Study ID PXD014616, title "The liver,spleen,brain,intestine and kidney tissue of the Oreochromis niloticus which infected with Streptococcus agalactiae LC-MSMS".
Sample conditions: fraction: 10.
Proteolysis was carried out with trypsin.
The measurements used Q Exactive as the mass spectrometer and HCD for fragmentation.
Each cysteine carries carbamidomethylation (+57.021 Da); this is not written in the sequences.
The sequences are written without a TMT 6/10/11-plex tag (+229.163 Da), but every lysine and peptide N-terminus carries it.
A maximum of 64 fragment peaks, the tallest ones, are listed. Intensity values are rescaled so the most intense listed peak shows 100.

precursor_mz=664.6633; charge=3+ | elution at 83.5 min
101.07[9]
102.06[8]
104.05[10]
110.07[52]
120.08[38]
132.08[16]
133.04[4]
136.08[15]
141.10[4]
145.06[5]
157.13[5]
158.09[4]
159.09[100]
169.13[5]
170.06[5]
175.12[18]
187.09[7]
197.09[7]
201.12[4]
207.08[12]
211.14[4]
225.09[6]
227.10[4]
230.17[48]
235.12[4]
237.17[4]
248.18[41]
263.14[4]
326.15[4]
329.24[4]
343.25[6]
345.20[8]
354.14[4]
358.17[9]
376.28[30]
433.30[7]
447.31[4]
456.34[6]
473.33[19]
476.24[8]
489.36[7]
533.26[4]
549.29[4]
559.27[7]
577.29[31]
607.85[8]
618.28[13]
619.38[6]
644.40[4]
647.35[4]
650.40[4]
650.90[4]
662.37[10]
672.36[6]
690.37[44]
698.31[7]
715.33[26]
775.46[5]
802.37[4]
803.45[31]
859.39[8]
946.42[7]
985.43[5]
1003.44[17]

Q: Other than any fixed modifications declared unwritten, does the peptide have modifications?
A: None to report.

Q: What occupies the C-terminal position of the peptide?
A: Residue: arginine (R).

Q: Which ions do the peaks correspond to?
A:
- y1 +R, 175.12
- y4 +PCW, 618.28
- y5 +P, 715.33
- y5++, 358.17
- y6 +S, 802.37
- y7 +G, 859.39
- y8 +S, 946.42
- y9 +G, 1003.44
- b1 +D, 345.20
- b2 +M, 476.24
- b3 +T, 577.29
- b4 +L, 690.37
- b5 +L, 803.45
- y1-NH3, 158.09
- y5-NH3, 698.31
- y9-H2O, 985.43
- b3-H2O, 559.27
- b4-H2O, 672.36
- a3, 549.29
- a4, 662.37
- a5, 775.46
- int GS, 145.06
- M immonium, 104.05
- C(cam) immonium, 133.04
- W immonium, 159.09
- tag ion, 230.17

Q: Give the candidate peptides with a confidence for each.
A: {"DMTLLWGSGSPPCWR": 0.99}

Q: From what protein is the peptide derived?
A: Glutathione S-transferase rho (LOC100699397, A0A669BA36), residues 4 to 18.